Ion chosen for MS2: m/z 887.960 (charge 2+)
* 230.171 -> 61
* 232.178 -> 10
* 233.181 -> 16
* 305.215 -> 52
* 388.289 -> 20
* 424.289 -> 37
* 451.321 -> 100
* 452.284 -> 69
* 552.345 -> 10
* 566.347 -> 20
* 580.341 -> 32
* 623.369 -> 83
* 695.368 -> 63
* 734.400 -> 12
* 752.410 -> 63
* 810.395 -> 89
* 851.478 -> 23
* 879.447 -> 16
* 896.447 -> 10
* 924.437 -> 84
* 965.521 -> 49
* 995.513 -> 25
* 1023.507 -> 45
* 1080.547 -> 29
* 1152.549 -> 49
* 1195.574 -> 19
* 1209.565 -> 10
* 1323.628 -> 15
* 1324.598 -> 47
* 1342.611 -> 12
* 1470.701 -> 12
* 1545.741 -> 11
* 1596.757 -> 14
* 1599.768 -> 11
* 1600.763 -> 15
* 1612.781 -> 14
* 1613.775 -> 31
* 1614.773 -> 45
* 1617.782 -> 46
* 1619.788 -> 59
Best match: [TMTpro]-FQDDNVEGDK[TMTpro]
Confidence: 0.99
Not ruled out: none
Modifications: a TMTpro tag on the N-terminus and a TMTpro tag on K10
Chemical formula: C64[13C]14H121N15[15N]4O27
Backbone bonds with an ion: 9 of 9
Precursor neutral mass: 1773.905 Da
Order not shown by the fragments: none
Assigned peaks:
451.321  y1
566.347  y2
623.369  y3
752.410  y4
851.478  y5
965.521  y6
1080.547  y7
1195.574  y8
1323.628  y9
452.284  b1
580.341  b2
695.368  b3
810.395  b4
924.437  b5
1023.507  b6
1152.549  b7
1209.565  b8
1324.598  b9
734.400  y4-H2O
424.289  a1
552.345  a2
896.447  a5
995.513  a6
879.447  precursor-NH3^2
305.215  tag ion

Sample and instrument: Biological source: Homo sapiens. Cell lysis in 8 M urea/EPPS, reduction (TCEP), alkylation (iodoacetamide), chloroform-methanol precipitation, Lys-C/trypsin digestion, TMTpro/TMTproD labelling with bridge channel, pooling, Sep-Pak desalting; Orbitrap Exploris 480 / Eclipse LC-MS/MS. Recorded for this sample: material: cells. Digestion enzyme: trypsin. Fragmentation method: HCD.